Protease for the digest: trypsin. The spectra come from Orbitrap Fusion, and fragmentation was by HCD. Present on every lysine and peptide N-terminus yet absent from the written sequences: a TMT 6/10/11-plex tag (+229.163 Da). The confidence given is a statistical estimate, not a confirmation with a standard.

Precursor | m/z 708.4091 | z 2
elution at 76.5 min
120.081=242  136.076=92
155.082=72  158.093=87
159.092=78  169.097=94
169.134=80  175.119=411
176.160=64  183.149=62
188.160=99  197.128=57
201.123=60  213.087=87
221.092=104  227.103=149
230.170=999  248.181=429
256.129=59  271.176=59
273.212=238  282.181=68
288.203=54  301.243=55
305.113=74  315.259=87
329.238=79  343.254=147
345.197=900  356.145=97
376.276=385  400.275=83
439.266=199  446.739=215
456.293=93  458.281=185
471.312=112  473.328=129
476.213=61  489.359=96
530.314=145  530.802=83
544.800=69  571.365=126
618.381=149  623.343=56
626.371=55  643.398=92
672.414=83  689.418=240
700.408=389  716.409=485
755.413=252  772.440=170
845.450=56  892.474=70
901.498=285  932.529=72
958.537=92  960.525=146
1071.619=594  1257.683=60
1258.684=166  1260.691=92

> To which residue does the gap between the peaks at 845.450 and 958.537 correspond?
Gap 113.087: leucine or isoleucine (L/I), residue mass 113.084.

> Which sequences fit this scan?
1. DLLEPYPALR	0.99

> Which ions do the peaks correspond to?
  175.119 y1
  288.203 y2
  456.293 y4
  716.409 y6
  845.450 y7
  958.537 y8
  1071.619 y9
  345.197 b1
  458.281 b2
  571.365 b3
  700.408 b4
  960.525 b6
  158.093 y1-NH3
  271.176 y2-NH3
  439.266 y4-NH3
  672.414 a4
  932.529 a6
  282.181 int PAL
  136.076 immonium Y
  230.170 intact tag

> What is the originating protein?
Glutathione S-transferase S1 (GstS1, P41043), residues 216 to 225.

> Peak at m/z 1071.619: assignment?
Peak at m/z 1071.619, assigned y9: the last 9 residues (LLEPYPALR), charge 1+.

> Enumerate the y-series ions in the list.
y1, y2, y4, y6, y7, y8 and y9.

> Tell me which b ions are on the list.
b1, b2, b3, b4 and b6.